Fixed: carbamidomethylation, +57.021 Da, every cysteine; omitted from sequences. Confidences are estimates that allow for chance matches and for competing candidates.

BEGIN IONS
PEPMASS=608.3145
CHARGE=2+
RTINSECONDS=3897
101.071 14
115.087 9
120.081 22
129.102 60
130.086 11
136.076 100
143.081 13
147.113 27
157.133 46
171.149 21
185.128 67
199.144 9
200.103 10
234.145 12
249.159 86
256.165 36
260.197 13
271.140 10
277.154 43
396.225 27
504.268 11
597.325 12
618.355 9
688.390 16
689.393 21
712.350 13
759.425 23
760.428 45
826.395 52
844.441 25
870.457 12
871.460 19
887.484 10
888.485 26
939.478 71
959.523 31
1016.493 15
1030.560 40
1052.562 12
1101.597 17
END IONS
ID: YLINDYSISK (confidence 99%)
Matched intensity: 45%; Cleavages seen: 7 of 9; Neutral mass: 1214.614 Da
Annotated peaks: 129.102 [y1-H2O] | 130.086 [y1-NH3] | 136.076 [Y immonium] | 147.113 [y1] | 234.145 [y2] | 249.159 [a2] | 277.154 [b2] | 597.325 [y5] | 712.350 [y6] | 826.395 [y7] | 939.478 [y8] | 1052.562 [y9]
Likely co-fragmented peptide: LAAAQAAIEDLK (2+), giving 185.128 [b2] | 256.165 [b3] | 260.197 [y2] | 504.268 [y4] | 688.390 [y6] | 759.425 [y7] | 887.484 [y8]

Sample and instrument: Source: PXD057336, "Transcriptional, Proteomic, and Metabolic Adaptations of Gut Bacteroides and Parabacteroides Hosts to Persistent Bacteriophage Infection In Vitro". The protein sample was treated with trypsin for digestion. MS instrument: Orbitrap Exploris 480 | fragmentation: HCD.